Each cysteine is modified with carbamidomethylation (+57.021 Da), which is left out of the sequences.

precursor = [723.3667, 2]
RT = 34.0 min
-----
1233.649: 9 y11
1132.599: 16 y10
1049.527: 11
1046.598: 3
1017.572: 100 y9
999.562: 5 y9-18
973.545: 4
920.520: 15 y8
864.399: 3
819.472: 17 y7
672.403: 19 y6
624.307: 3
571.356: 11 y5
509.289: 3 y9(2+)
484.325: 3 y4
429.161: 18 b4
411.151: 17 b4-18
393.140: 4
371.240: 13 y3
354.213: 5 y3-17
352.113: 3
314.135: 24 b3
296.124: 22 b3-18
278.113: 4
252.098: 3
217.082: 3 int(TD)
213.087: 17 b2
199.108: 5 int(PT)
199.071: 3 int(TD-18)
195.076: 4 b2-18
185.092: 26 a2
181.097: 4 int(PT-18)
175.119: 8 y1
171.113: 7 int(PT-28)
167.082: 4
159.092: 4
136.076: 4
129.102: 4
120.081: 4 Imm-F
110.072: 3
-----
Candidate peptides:
1. DPTDPTFTSLPVR: very high
PTMs: none
Monoisotopic mass: 1444.7198 Da
Share of listed intensity explained: 87%
Cleavages seen: 10 of 12
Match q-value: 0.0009
Protein match: Embigin (Emb, P21995)
Measured neutral mass: 1444.719 Da
Residues the ladder does not order: D1-P2, P11-V12

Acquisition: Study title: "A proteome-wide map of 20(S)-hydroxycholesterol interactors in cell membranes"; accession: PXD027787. The sample comes from Mus musculus. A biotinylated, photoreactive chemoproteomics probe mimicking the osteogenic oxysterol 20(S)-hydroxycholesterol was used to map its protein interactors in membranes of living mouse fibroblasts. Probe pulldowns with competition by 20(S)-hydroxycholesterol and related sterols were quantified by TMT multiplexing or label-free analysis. Conditions of this sample: strain: NIH3T3; material: cell lysate; extract: biotinylated 20(S)-hydroxycholesterol probe pulldown. Digestion of the proteins employed trypsin. Fragmentation used: HCD.